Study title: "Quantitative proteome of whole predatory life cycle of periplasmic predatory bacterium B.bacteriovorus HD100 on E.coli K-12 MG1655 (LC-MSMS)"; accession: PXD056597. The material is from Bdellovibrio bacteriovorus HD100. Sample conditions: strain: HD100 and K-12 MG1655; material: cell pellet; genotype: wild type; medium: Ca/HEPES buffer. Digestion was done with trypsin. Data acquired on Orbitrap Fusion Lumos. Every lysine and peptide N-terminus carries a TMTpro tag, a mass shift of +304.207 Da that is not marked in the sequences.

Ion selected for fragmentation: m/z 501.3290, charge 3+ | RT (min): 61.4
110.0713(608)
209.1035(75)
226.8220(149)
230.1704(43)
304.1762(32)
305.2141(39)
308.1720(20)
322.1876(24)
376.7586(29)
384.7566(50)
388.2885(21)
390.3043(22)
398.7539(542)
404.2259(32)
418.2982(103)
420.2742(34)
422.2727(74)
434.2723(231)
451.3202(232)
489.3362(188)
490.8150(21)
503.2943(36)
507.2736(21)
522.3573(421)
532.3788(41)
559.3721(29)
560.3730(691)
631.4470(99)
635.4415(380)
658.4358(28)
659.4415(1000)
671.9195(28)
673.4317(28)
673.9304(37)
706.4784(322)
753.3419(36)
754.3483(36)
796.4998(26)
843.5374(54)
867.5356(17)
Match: LAAVHALAK, probability 0.99
Modifications: only the fixed ones; Elemental formula: C57[13C]14H122N14[15N]4O16; Matched intensity: 89%; Backbone bonds with an ion: 8 of 8; Neutral mass: 1500.965 Da; Order taken from the database: none
What each peak is:
ion	m/z
y1	451.32
y2	522.36
y3	635.44
y4	706.48
y5	843.54
y5(2+)	422.27
b1	418.30
b2	489.34
b3	560.37
b4	659.44
b5	796.50
b5(2+)	398.75
b6	867.54
b6(2+)	434.27
b7(2+)	490.82
a1	390.30
a3	532.38
a4	631.45
internal HA	209.10
internal AVH	308.17
internal HAL	322.19
imm(H)	110.07
whole tag	305.21